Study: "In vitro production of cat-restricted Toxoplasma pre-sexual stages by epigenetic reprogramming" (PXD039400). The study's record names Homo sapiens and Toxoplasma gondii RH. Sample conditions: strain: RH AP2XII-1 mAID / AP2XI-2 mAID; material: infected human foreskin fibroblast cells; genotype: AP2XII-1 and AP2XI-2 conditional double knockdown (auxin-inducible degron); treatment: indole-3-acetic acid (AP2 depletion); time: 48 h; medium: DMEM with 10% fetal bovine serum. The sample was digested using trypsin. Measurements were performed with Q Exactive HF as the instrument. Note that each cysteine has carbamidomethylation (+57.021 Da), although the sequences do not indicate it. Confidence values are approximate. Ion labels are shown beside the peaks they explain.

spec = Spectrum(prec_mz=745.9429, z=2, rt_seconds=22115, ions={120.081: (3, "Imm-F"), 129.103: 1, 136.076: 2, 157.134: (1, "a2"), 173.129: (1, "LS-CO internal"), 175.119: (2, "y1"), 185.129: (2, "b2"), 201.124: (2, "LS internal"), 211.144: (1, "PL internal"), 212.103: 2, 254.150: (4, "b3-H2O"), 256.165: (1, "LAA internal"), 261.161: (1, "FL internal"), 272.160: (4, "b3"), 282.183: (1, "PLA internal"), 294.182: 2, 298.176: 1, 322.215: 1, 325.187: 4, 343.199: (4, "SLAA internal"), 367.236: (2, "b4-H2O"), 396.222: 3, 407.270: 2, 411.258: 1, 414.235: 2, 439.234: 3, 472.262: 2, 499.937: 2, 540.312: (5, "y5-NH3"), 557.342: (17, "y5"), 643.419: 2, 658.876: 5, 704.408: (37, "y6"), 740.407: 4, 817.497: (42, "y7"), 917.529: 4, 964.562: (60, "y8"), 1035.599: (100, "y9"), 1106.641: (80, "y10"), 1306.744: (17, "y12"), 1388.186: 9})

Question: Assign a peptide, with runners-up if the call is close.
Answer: ALSLAAFLFPLATR
Est. probability: 99%
Close rivals: none in contention

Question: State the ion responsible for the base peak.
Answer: m/z 1035.599 is identified as y9, representing the last 9 residues (AFLFPLATR), charge 1+.

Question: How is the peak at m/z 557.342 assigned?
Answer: Assignment for m/z 557.342: y5, i.e. the last 5 residues (PLATR), charge 1+.

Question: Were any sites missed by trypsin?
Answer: No site was missed.